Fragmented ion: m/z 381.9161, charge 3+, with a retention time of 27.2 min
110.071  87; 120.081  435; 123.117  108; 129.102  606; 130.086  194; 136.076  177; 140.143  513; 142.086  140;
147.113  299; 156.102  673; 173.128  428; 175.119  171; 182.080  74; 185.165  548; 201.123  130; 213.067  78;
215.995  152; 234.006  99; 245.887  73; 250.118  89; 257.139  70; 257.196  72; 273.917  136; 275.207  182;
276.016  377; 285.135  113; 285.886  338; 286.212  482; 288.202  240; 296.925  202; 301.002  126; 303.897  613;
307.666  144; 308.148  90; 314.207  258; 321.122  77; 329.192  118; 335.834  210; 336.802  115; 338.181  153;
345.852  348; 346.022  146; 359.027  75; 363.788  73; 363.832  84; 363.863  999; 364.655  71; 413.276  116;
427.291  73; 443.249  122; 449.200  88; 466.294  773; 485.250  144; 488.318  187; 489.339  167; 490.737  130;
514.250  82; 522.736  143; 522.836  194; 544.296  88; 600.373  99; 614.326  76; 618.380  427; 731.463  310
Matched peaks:
466.294 y7 2+
129.102 y1-H2O
185.165 a2
618.380 y5
731.463 y6
147.113 y1
522.836 y8 2+
130.086 y1-NH3
275.207 y2
489.339 y4
443.249 internal K[+72.0211]IE
413.276 b3
600.373 y5-H2O
544.296 internal K[+72.0211]IET
427.291 internal IK[+72.0211]I
257.196 y2-H2O
Leading candidate: VIK[+72.0211]IETIKK
Confidence: 0.75
Precursor neutral mass: 1142.726 Da

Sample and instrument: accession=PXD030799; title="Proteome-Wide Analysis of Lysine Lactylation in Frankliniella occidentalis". Taxon: Frankliniella sp. BIOUG14947-G11. The sample: material: whole insect; extract: anti-lactyllysine immunoaffinity enrichment. Protease used: trypsin. Instrument: Q Exactive HF; fragmentation: HCD.